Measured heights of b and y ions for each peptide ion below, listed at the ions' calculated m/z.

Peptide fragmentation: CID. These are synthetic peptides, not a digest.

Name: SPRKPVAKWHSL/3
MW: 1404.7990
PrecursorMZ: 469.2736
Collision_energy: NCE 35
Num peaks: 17
185.092 10 b2
219.134 17 y2
333.208 17 b6^2
341.193 3 b3
356.193 7 y3
368.727 17 b7^2
371.206 3 y6^2
420.740 10 y7^2
432.774 30 b8^2
525.814 3 b9^2
542.272 7 y4
594.343 100 b10^2
637.859 23 b11^2
665.409 7 b6
670.367 7 y5
736.446 7 b7
741.404 13 y6

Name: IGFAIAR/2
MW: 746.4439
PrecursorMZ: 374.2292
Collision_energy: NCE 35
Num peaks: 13
171.113 34 b2
175.119 5 y1
246.156 23 y2
289.176 63 y5^2
317.687 6 y6^2
318.181 34 b3
359.240 57 y3
389.218 20 b4
430.277 67 y4
502.302 10 b5
573.340 5 b6
577.346 100 y5
634.367 69 y6

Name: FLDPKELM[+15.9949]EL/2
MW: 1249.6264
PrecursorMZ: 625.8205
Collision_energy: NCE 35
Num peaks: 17
261.145 31 y2
376.187 44 b3
408.180 6 y3
438.231 4 y7^2
473.239 2 b4
495.752 15 b8^2
521.264 2 y4
552.286 3 y9^2
560.273 62 b9^2
601.334 2 b5
730.377 5 b6
778.401 2 y6
843.461 8 b7
875.454 78 y7
990.496 100 b8
1103.565 2 y9
1119.539 5 b9

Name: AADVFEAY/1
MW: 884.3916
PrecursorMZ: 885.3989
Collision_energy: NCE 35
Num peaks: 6
357.177 3 b4
504.245 10 b5
529.229 7 y4
628.298 1 y5
633.288 41 b6
704.325 100 b7

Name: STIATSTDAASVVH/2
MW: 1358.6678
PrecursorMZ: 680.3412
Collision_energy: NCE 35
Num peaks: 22
255.145 3 y2
354.214 6 y3
373.208 4 b4
441.246 24 y4
443.717 1 y9^2
474.256 6 b5
494.241 3 y10^2
512.283 12 y5
561.288 3 b6
583.320 11 y6
636.825 2 y13^2
662.336 100 b7
698.347 20 y7
777.362 6 b8
799.394 27 y8
848.400 3 b9
886.427 43 y9
919.437 8 b10
987.474 42 y10
1006.469 4 b11
1058.511 10 y11
1204.606 5 b13

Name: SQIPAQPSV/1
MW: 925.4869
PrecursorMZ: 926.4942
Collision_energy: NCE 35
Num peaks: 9
302.171 3 y3
329.182 2 b3
430.230 3 y4
497.272 2 b5
598.320 100 y6
625.330 89 b6
711.404 17 y7
722.383 3 b7
809.415 5 b8

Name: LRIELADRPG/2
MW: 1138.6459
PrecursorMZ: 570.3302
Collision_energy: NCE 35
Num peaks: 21
173.092 6 y2
270.192 14 b2
313.205 2 b5^2
329.193 49 y3
383.277 4 b3
406.237 3 b7^2
435.738 2 y8^2
444.220 13 y4
484.288 100 b8^2
512.319 30 b4
513.788 24 y9^2
515.257 15 y5
532.814 40 b9^2
625.403 10 b5
628.341 39 y6
696.440 15 b6
757.384 17 y7
811.467 97 b7
870.468 42 y8
967.568 4 b8
1026.569 1 y9

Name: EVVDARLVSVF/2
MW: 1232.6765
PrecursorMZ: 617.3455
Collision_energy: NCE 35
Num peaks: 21
229.118 4 b2
265.155 11 y2
328.187 3 b3
352.187 31 y3
441.756 3 b8^2
443.214 2 b4
451.255 5 y4
485.272 18 b9^2
503.290 9 y9^2
514.251 2 b5
534.806 37 b10^2
564.339 4 y5
670.352 4 b6
720.440 6 y6
783.436 7 b7
791.477 5 y7
882.504 100 b8
906.504 10 y8
969.536 21 b9
1005.573 12 y9
1068.605 16 b10

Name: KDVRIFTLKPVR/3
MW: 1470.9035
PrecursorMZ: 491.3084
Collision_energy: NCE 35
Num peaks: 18
175.119 7 y1
244.129 12 b2
250.153 2 b4^2
306.713 2 y5^2
357.237 7 y6^2
371.240 77 y3
430.753 7 b7^2
499.299 19 b4
551.343 16 b9^2
565.364 5 y9^2
612.419 12 y5
614.898 100 y10^2
649.403 7 b11^2
672.411 100 y11^2
713.467 7 y6
759.451 2 b6
860.535 2 y7
973.583 12 b8

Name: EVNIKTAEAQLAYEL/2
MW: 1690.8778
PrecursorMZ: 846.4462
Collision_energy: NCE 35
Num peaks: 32
261.145 3 y2
343.161 3 b3
424.208 19 y3
456.245 8 b4
478.756 3 b9^2
495.245 8 y4
542.785 2 b10^2
584.340 4 b5
599.327 14 b11^2
608.329 19 y5
618.827 3 y11^2
634.846 41 b12^2
675.369 3 y12^2
685.388 8 b6
716.378 52 b13^2
732.391 10 y13^2
736.388 23 y6
756.425 11 b7
780.899 100 b14^2
781.925 20 y14^2
807.425 28 y7
885.468 26 b8
936.467 8 y8
956.505 22 b9
1007.504 4 y9
1084.563 31 b10
1108.552 7 y10
1197.647 29 b11
1236.647 10 y11
1268.684 45 b12
1349.731 2 y12
1431.748 21 b13

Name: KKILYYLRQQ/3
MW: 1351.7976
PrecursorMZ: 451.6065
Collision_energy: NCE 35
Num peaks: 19
147.076 2 y1
242.186 2 b4^2
257.197 2 b2
272.664 8 y4^2
323.718 15 b5^2
354.195 27 y5^2
405.250 30 b6^2
431.236 100 y3
435.727 5 y6^2
461.792 10 b7^2
483.365 8 b4
539.842 8 b8^2
544.320 60 y4
548.811 2 y8^2
603.872 20 b9^2
612.859 12 y9^2
646.429 18 b5
707.383 30 y5
809.492 5 b6

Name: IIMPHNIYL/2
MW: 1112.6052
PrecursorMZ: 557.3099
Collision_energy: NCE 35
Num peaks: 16
227.175 11 b2
295.165 10 y2
358.216 4 b3
408.249 2 y3
410.231 3 b7^2
444.226 11 y7^2
455.269 2 b4
491.763 100 b8^2
500.768 28 y8^2
522.292 7 y4
659.351 1 y5
706.370 2 b6
756.404 14 y6
819.455 12 b7
887.444 26 y7
982.518 10 b8